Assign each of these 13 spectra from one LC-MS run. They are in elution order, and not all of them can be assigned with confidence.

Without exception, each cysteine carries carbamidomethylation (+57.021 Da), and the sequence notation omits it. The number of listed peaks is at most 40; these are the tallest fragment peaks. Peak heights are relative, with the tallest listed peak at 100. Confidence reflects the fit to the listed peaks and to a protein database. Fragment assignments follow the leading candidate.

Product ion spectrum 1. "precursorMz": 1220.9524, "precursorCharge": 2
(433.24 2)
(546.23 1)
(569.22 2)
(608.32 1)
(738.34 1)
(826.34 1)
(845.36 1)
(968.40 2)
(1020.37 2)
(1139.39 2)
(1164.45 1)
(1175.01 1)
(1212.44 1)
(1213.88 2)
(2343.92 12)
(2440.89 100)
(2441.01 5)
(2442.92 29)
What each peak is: [(433.24, "y4"), (738.34, "y7 +MSS"), (968.40, "y9 +DD"), (1212.44, "precursor-NH3 2+"), (2440.89, "precursor")]
Best candidate: SQNSQESTADES[Phospho]EDDMSSQASK (prob. 15%); SQNSQES[Phospho]TADESEDDMSSQASK (prob. 10%); S[Phospho]QNSQESTADESEDDMSSQASK (prob. 10%); SQNS[Phospho]QESTADESEDDMSSQASK (prob. 10%); none of these (prob. 55%)
The doubt is over which residue is modified.

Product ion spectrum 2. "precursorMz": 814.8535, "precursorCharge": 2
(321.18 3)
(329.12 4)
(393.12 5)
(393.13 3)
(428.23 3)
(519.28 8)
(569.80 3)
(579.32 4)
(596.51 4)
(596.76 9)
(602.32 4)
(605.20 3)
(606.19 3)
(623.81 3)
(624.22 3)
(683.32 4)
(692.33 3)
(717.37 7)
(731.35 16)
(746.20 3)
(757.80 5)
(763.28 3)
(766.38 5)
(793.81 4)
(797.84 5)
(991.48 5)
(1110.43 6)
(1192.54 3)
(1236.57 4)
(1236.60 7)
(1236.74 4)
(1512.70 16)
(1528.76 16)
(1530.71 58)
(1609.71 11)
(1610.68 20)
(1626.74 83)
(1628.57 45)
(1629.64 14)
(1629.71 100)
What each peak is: [(321.18, "y3 +SSK"), (519.28, "y5 +PT"), (1236.60, "y11"), (731.35, "y13 2+ +PQ"), (393.12, "b3 +S[Phospho]PQ"), (605.20, "b5 +PD"), (1110.43, "b9"), (569.80, "y11-H3PO4 2+")]
Best candidate: S[Phospho]PQPDPVKT[Phospho]PTSSK (prob. 90%)
Modifications: phosphorylation on S1 and phosphorylation on T9
Residues the ladder does not order: P2-Q3, P4-D5, P6-T9, P10-T11, S12-K14

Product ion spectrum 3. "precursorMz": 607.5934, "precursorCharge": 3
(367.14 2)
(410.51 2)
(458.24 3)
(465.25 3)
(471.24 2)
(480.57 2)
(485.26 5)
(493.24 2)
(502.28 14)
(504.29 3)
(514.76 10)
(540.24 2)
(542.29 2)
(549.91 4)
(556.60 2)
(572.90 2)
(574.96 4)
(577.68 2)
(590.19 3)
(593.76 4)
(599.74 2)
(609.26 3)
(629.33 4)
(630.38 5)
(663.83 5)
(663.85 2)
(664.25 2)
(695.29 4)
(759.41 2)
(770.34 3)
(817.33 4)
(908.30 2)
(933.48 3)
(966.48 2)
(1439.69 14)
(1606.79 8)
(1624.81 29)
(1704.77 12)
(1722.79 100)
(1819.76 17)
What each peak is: [(502.28, "y4"), (630.38, "y5 +K"), (759.41, "y6 +E"), (695.29, "b6"), (485.26, "y4-NH3"), (514.76, "y9-H3PO4 2+")]
Best candidate: GKNS[Phospho]IDAS[Phospho]EEKPVMR (prob. 90%)
Modifications: phosphorylation on S4 and phosphorylation on S8
Residues the ladder does not order: G1-D6, A7-E9, P12-R15

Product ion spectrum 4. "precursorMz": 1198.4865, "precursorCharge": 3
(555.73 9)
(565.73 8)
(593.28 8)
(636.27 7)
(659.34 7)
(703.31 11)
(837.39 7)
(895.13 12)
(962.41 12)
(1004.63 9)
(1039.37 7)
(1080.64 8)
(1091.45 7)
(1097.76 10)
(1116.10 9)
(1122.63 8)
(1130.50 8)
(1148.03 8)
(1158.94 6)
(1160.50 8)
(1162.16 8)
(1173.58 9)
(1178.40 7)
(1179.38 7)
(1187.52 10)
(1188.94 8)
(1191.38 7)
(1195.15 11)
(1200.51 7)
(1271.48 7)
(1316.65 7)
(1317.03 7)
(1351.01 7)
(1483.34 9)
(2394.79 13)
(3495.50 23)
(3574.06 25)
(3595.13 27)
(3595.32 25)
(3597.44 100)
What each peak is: [(962.41, "y8"), (1316.65, "y11 +IQI"), (565.73, "b10 2+"), (593.28, "y10-H2O 2+"), (1351.01, "b24-H2O 2+")]
Best candidate: KGNENQDESQTSAS[Phospho]SCDETEIQISNQEEAER (prob. 10%); KGNENQDESQTS[Phospho]ASSCDETEIQISNQEEAER (prob. 10%); KGNENQDESQTSASS[Phospho]CDETEIQISNQEEAER (prob. 10%); KGNENQDESQTSASSCDET[Phospho]EIQISNQEEAER (prob. 10%); none of these (prob. 60%)
The doubt is over which residue is modified.

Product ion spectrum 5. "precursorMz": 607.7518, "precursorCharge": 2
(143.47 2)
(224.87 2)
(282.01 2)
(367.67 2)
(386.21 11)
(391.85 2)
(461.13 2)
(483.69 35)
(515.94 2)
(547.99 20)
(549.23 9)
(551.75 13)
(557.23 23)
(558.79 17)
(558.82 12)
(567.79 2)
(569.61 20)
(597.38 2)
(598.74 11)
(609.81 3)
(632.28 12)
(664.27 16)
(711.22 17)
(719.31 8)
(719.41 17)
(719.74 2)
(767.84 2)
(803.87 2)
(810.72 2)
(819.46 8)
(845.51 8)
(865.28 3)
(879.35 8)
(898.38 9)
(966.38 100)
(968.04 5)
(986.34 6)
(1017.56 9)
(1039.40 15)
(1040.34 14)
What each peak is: [(632.28, "y4"), (719.31, "y5 +S"), (879.35, "y6 +C"), (966.38, "y7 +S"), (483.69, "y7 2+"), (557.23, "y8 2+ +F"), (598.74, "precursor-H2O 2+")]
Best candidate: TFSCSY[Phospho]TLR (prob. 99%)
Modifications: phosphorylation on Y6
Residues the ladder does not order: Y6-R9

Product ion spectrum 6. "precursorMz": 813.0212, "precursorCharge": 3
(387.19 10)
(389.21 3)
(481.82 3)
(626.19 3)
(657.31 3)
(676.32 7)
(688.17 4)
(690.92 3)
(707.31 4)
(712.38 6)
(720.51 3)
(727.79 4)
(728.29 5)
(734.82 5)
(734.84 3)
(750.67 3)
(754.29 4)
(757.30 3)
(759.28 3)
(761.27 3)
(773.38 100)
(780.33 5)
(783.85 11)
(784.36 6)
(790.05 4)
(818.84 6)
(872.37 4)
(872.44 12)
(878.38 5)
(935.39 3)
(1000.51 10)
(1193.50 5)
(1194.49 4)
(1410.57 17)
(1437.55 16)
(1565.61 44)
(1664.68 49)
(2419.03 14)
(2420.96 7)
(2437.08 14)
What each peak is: [(676.32, "y6"), (773.38, "y7 +P"), (387.19, "y7 2+"), (872.44, "y8 +V"), (1000.51, "y9 +Q"), (878.38, "b8"), (935.39, "b9 +G"), (1193.50, "b11 +EE"), (1437.55, "b13 +DE"), (1565.61, "b14 +Q"), (1664.68, "b15 +V"), (783.85, "b15-H3PO4 2+"), (872.37, "b16-H2O 2+")]
Best candidate: S[Phospho]GERPVTAGEEDEQVPDSIDAR (prob. 60%); SGERPVT[Phospho]AGEEDEQVPDSIDAR (prob. 30%)
The doubt is over which residue is modified.

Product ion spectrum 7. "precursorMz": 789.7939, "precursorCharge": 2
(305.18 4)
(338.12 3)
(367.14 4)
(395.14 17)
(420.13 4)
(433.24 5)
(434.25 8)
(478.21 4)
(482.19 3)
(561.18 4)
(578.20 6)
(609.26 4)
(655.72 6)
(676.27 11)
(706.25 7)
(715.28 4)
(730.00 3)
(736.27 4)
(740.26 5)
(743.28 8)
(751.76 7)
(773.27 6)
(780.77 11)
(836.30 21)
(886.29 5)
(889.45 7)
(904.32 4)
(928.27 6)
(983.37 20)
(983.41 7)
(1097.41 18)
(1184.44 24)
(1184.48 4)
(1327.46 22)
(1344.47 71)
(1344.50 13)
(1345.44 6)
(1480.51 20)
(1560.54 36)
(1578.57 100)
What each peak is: [(305.18, "y3 +ASK"), (433.24, "y4 +Q"), (676.27, "y5 +Y[Phospho]"), (836.30, "y6 +C"), (983.37, "y7 +F"), (1097.41, "y8 +N"), (1184.44, "y9 +S"), (1344.47, "y10 +C"), (395.14, "b3 +SFC"), (743.28, "b6 +SNF"), (1345.44, "b10"), (1327.46, "y10-NH3"), (578.20, "b5-H2O"), (886.29, "b7-NH3"), (367.14, "a3"), (780.77, "precursor-H2O 2+"), (1578.57, "precursor")]
Best candidate: SFCSNFCY[Phospho]QASK (prob. 99%)
Modifications: phosphorylation on Y8
Residues the ladder does not order: S1-F2, S11-K12

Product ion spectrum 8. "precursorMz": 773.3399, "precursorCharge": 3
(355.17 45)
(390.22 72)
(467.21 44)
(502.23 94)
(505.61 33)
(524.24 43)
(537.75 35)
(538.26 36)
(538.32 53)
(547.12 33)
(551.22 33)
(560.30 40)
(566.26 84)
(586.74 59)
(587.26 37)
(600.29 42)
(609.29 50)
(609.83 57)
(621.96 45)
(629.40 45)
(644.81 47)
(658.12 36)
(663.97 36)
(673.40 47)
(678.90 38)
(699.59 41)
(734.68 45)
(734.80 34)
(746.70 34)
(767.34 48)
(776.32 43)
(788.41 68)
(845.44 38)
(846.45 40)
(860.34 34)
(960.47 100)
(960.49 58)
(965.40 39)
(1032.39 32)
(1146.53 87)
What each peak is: [(390.22, "y4"), (560.30, "y6 +GL"), (673.40, "y7 +L"), (788.41, "y8 +D"), (845.44, "y9 +G"), (960.47, "y10 +D"), (1146.53, "y12 +GE"), (609.29, "y13 2+ +A"), (644.81, "y14 2+ +A"), (551.22, "b12 2+"), (586.74, "b13 2+ +A"), (600.29, "y13-H2O 2+"), (502.23, "b12-H3PO4 2+"), (537.75, "b13-H3PO4 2+"), (566.26, "b14-H3PO4 2+"), (767.34, "precursor-H2O 3+")]
Best candidate: ST[Phospho]PHLDGAGGGAAGEDGDLGLGSAR (prob. 60%); S[Phospho]TPHLDGAGGGAAGEDGDLGLGSAR (prob. 30%)
The doubt is over which residue is modified.

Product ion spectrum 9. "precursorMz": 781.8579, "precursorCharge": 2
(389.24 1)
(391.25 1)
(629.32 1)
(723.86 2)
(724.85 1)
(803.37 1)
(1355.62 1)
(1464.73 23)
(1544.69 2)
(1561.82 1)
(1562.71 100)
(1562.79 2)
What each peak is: [(389.24, "y3 +LEK"), (1562.71, "precursor")]
Best candidate: AHLS[Phospho]ENELEALEK (prob. 60%); none of these (prob. 40%)

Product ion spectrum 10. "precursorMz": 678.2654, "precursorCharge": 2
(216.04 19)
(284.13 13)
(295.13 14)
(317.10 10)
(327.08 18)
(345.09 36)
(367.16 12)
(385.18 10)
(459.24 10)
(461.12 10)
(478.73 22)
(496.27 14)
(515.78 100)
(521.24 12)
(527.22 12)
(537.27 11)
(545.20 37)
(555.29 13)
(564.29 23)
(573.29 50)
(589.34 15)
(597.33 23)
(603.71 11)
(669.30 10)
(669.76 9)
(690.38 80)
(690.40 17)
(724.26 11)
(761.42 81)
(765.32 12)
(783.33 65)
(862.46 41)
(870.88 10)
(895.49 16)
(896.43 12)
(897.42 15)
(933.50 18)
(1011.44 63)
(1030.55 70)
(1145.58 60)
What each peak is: [(669.30, "y5"), (783.33, "y6 +N"), (896.43, "y7 +I"), (1011.44, "y8 +D"), (345.09, "b2 +Y[Phospho]T"), (765.32, "y6-H2O"), (327.08, "b2-H2O"), (216.04, "a1"), (669.76, "precursor-NH3 2+")]
Best candidate: Y[Phospho]TDINMEDFK (prob. 85%); none of these (prob. 15%)
Modifications: phosphorylation on Y1
Residues the ladder does not order: Y1-T2, M6-K10

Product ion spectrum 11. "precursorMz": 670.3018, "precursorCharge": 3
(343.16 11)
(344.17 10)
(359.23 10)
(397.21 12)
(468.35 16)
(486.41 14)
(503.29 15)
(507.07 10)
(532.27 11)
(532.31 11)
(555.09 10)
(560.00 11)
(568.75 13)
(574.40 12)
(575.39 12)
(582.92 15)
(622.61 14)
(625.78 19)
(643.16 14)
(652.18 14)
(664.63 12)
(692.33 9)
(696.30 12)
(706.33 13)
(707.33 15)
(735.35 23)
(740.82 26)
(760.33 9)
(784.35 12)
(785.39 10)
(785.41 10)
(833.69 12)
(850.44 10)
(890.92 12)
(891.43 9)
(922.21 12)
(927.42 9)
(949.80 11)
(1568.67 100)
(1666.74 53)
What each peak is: [(532.27, "y4"), (740.82, "y12 2+"), (784.35, "y13 2+ +S"), (1666.74, "y14 +V"), (343.16, "b3 +DNL"), (735.35, "y13-H3PO4 2+"), (664.63, "precursor-NH3 3+")]
Best candidate: DNLVSSIHTDDS[Phospho]LEVER (prob. 65%); DNLVSSIHT[Phospho]DDSLEVER (prob. 10%); DNLVSS[Phospho]IHTDDSLEVER (prob. 10%)
The doubt is over which residue is modified.

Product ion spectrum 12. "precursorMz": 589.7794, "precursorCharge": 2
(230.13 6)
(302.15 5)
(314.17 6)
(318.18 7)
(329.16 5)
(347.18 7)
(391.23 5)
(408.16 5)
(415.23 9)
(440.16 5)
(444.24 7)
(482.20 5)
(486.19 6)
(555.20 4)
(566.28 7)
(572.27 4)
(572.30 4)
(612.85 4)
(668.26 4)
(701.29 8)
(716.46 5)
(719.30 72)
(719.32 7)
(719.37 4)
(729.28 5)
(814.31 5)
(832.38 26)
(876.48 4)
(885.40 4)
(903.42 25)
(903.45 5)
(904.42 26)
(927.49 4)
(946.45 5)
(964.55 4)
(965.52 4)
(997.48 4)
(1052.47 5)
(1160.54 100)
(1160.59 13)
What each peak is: [(719.30, "y5"), (832.38, "y6 +I"), (903.42, "y7 +A"), (347.18, "b3 +QFA"), (701.29, "y5-H2O"), (885.40, "y7-H2O"), (329.16, "b3-H2O"), (572.27, "b5-NH3"), (814.31, "b6-H2O"), (904.42, "y7 M+1")]
Best candidate: QFAIEY[Phospho]ISK (prob. 90%)
Modifications: phosphorylation on Y6
Residues the ladder does not order: Q1-F2, E5-K9

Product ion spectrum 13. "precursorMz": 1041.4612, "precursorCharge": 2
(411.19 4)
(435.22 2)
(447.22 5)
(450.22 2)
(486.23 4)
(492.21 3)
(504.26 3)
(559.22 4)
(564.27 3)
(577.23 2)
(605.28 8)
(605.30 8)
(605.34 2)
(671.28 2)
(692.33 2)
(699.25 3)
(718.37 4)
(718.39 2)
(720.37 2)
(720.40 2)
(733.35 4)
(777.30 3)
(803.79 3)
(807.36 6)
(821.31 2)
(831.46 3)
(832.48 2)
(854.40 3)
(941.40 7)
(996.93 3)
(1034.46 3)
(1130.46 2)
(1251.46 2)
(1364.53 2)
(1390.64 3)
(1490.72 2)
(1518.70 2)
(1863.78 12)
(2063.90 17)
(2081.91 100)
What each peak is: [(447.22, "y4"), (605.30, "y6 +TG"), (718.37, "y7 +L"), (831.46, "y8 +L"), (941.40, "y16 2+"), (564.27, "b5"), (692.33, "b6 +Q"), (807.36, "b7 +D"), (1251.46, "b10 +SNY[Phospho]"), (1364.53, "b11 +L"), (486.23, "y5-H2O"), (1863.78, "y16-H2O"), (2081.91, "precursor")]
Best candidate: TVDFTQDSNY[Phospho]LLTGGQDK (prob. 75%); TVDFTQDS[Phospho]NYLLTGGQDK (prob. 15%)
The doubt is over which residue is modified.

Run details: The sample comes from Homo sapiens. Sample conditions: strain: HEK293T; material: cell lysate; extract: TiO2 phosphopeptide enrichment. Peptides were produced with trypsin as the protease.